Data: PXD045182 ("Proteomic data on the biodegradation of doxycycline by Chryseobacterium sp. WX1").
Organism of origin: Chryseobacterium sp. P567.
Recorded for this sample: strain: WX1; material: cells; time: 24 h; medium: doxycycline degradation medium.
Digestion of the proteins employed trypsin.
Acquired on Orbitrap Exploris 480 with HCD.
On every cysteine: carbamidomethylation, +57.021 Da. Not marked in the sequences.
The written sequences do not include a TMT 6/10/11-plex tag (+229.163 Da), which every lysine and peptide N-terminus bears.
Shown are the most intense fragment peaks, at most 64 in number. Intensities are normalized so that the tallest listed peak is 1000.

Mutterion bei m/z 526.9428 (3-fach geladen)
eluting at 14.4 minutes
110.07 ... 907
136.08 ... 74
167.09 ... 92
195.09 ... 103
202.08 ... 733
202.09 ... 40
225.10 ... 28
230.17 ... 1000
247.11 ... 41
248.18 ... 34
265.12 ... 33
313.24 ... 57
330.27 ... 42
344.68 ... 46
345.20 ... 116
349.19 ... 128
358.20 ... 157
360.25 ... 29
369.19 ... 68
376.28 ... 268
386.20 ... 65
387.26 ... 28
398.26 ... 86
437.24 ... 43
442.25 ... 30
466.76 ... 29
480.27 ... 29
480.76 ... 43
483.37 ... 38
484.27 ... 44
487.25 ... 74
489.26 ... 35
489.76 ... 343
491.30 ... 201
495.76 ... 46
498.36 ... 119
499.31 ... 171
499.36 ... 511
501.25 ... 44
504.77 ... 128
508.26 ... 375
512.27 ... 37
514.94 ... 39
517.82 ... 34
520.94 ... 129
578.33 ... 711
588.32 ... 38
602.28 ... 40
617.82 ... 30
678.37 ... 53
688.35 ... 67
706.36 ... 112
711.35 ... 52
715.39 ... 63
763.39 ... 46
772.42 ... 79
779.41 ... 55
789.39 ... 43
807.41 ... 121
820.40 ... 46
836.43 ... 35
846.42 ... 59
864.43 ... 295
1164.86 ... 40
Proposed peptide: DYPTTGHSDK
Certainty: secure, 99%
Alternatives: none
Precursor error: -1.6 ppm; Order taken from the database: P3-T4
Marked peaks:
mz,ion
110.07,imm. H
136.08,imm. Y
167.09,int. GH-CO
195.09,int. GH
225.10,int. HS
230.17,intact tag
345.20,b1
349.19,y4-H2O 2+
358.20,y4 2+
376.28,y1
437.24,y6 2+
480.27,a2
491.30,y2
501.25,b7 2+
508.26,b2
520.94,p-H2O 3+
578.33,y3
602.28,b9 2+
617.82,y9 2+
678.37,a4
688.35,b4-H2O
706.36,b4
715.39,y4
772.42,y5
779.41,a5
789.39,b5-H2O
807.41,b5
836.43,a6
846.42,b6-H2O
864.43,b6